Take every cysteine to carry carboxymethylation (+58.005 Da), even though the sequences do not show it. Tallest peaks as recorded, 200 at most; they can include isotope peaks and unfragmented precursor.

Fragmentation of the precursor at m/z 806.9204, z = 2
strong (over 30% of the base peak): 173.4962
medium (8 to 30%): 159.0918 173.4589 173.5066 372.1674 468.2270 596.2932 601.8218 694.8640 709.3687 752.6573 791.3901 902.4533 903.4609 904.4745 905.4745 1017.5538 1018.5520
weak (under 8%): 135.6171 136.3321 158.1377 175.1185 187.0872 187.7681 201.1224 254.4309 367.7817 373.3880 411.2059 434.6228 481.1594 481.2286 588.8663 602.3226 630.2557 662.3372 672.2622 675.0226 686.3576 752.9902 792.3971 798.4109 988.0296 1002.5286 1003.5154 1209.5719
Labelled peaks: 175.1185 y1 +R, 662.3372 y5, 791.3901 y6 +E, 904.4745 y7 +I, 1017.5538 y8 +L, 601.8218 y10 2+ +GQ, 694.8640 y11 2+ +W, 411.2059 b3 +(pyro)-QLW, 468.2270 b4 +G, 596.2932 b5 +Q, 709.3687 b6 +L, 686.3576 y11-NH3 2+, 798.4109 precursor-NH3 2+, 372.1674 int WGQ, 159.0918 W immonium, 602.3226 y10 2+ iso1, 792.3971 y6 iso1, 905.4745 y7 iso1, 1018.5520 y8 iso1
Likeliest peptide: (pyro)-QLWGQLIEETEKR
Confidence: almost certain
Lower-ranked matches: none in contention
Chemical formula: C72H113N19O23; Precursor mass error: +0.4 ppm; Matched intensity: 44%; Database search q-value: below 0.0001; Observed mass: 1611.826 Da; Order not shown by the fragments: Q1-L2, E9-K12

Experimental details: Sample source (organism): Sus scrofa. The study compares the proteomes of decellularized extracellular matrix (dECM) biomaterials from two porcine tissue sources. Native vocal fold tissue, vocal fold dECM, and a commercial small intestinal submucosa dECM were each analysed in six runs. Recorded for this sample: material: vocal fold; treatment: decellularized. Cleaved with trypsin. Instrument = Orbitrap Fusion.